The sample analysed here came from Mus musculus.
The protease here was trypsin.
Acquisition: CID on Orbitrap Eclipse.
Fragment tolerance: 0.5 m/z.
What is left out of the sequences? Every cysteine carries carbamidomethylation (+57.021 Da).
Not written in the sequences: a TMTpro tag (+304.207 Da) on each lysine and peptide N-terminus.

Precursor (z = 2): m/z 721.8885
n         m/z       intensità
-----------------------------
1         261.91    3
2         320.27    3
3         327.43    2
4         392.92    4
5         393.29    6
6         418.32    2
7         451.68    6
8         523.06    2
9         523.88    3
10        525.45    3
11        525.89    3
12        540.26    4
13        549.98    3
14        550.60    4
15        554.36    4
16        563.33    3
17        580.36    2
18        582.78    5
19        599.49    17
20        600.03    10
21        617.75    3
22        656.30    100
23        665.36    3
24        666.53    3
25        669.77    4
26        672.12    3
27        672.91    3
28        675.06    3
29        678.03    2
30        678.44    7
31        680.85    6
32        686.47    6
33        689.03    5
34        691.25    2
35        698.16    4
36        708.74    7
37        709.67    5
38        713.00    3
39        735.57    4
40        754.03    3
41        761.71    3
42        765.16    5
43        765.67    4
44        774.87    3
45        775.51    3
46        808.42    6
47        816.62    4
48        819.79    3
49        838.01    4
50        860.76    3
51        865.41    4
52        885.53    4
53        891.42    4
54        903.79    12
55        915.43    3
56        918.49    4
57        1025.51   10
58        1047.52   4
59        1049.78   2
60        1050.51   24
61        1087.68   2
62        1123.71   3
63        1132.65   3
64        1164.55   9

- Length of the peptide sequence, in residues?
  Residues: 10.

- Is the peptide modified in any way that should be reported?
  Nope.

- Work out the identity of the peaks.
  y(3) at 393.29; y(4) at 540.26; y(9) at 1025.51; b(1) at 418.32; b(3) at 678.44; b(4) at 735.57; b(6) at 903.79; b(7) at 1050.51; b(8) at 1164.55; b(6)-18 at 885.53

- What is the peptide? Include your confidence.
  1) IMEGPAFNFL (very high, 99%)

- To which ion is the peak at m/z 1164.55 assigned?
  The peak at m/z 1164.55 belongs to b(8), i.e. the first 8 residues (IMEGPAFN), charge 1+.